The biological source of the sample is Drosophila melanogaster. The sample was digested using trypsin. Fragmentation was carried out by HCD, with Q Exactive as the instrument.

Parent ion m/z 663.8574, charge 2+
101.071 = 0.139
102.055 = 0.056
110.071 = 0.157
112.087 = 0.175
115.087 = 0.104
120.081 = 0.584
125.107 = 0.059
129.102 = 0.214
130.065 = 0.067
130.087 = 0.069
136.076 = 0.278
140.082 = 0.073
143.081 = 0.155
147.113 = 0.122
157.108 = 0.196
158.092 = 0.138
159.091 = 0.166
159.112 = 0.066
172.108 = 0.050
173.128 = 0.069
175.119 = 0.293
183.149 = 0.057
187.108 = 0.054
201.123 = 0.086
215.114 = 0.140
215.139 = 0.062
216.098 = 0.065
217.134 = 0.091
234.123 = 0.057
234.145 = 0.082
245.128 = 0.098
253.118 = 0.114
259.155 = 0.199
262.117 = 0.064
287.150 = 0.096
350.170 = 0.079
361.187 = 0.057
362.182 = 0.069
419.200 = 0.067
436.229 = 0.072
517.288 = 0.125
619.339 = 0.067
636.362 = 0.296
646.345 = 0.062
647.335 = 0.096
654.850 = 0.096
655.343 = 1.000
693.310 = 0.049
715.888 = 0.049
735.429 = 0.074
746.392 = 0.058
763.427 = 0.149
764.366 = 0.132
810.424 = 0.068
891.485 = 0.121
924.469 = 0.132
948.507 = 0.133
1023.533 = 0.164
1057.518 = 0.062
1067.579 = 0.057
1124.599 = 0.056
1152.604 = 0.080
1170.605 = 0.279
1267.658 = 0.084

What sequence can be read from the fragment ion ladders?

Since the precursor at m/z 663.8574 has charge 2+, its neutral mass is 1325.700 Da.

Series: y; read from: C-terminus; start: water plus a proton (19.018):
y1 175.119: +156.101 = R
y? 436.229: +261.110 = a gap that may be F + N (this step gives no order)
y? 810.424: +374.195 = a gap that this step does not resolve
y? 924.469: +114.045 = N
y? 1023.533: +99.064 = V
y? 1170.605: +147.072 = F
From the final y ion to the full peptide (MH+): 156.10 = R

Start at 1.007 (a proton) and follow the b series from the N-terminus:
b? 517.288: +516.281 = a gap that this step does not resolve
b? 763.427: +246.139 = a gap that may be F + V (this step gives no order)
b? 891.485: +128.058 = Q
b? 948.507: +57.022 = G
b? 1152.604: +204.097 = a gap that may be F + G (this step gives no order)
Beyond the last b ion, up to the whole peptide (MH+, less water): 156.09 = R

Putting the steps together: RFVN[246.139]QG[204.097]R. This is not a full sequence.

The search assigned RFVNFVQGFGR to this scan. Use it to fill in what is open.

FV accounts for the 246.139 gap (calc. 246.137).
FG accounts for the 204.097 gap (calc. 204.090).
The peptide's calculated mass is 1325.699 Da.

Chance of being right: 99%
Annotation:
- y1, 175.119
- y4, 436.229
- y7, 810.424
- y8, 924.469
- y9, 1023.533
- y10, 1170.605
- b4, 517.288
- b6, 763.427
- b7, 891.485
- b8, 948.507
- b10, 1152.604
- y1-H2O, 157.108
- y1-NH3, 158.092
- y2-NH3, 215.114
- y3-NH3, 362.182
- y4-NH3, 419.200
- b2-NH3, 287.150
- b5-H2O, 646.345
- b5-NH3, 647.335
- b6-NH3, 746.392
- a6, 735.429
- a10, 1124.599
- p-H2O++, 654.850
- p-NH3++, 655.343
- internal NF-CO, 234.123
- internal NF, 262.117
- internal FVN, 361.187
- imm(Q), 101.071
- imm(R-NH3), 112.087
- imm(F), 120.081